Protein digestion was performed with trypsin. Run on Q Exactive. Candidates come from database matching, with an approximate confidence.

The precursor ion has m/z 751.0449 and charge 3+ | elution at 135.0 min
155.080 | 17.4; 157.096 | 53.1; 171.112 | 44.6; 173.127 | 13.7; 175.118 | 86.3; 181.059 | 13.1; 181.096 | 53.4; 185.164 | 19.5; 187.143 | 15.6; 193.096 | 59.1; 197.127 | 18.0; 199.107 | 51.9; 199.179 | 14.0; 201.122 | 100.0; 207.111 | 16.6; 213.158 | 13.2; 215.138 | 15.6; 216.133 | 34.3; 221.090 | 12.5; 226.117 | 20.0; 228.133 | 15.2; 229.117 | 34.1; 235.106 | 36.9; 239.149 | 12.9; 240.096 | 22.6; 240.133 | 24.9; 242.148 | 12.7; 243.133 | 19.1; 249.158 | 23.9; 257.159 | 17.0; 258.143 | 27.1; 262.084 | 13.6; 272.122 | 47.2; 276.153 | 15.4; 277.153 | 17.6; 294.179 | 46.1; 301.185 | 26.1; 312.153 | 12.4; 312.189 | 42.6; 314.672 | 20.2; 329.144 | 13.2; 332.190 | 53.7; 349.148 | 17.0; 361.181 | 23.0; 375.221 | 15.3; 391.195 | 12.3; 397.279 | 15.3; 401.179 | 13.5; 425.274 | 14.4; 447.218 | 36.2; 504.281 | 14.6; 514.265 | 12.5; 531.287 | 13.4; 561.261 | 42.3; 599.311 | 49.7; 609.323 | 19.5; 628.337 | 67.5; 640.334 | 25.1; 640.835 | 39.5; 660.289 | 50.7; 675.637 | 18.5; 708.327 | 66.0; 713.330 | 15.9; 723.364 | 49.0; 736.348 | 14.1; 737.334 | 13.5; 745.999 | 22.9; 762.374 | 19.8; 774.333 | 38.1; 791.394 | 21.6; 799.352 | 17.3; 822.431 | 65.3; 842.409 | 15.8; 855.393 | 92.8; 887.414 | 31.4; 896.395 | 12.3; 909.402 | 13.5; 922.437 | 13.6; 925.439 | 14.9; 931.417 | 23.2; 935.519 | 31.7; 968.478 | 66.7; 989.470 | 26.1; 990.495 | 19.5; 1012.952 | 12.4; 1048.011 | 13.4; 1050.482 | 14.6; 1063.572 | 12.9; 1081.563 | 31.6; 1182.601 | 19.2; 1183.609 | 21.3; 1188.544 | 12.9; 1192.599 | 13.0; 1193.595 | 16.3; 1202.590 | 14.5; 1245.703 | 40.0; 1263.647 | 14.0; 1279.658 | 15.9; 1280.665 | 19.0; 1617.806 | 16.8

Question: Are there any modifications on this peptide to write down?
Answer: No, there is none to report.

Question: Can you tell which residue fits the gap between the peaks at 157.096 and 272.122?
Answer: Spacing 115.026 -> aspartate (D), residue mass 115.027.

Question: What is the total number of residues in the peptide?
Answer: The peptide is 20 residues long.

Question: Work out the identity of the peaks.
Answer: y7 = 822.431, b2 = 157.096, y6 = 723.364, b3 = 272.122, y8 = 935.519, y2-H2O = 258.143, y5 = 609.323, y17^2+ = 990.495, y14 = 1617.806, y2 = 276.153, y3 = 375.221, y4-H2O = 504.281, y11 = 1263.647, b4-H2O = 401.179, y18^2+ = 1048.011, b11 = 1188.544, y9 = 1063.572

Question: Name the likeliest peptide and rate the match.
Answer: GVDFSKPQEAEQLVNSFVEK (99%)

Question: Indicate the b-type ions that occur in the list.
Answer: b2, b3 and b11.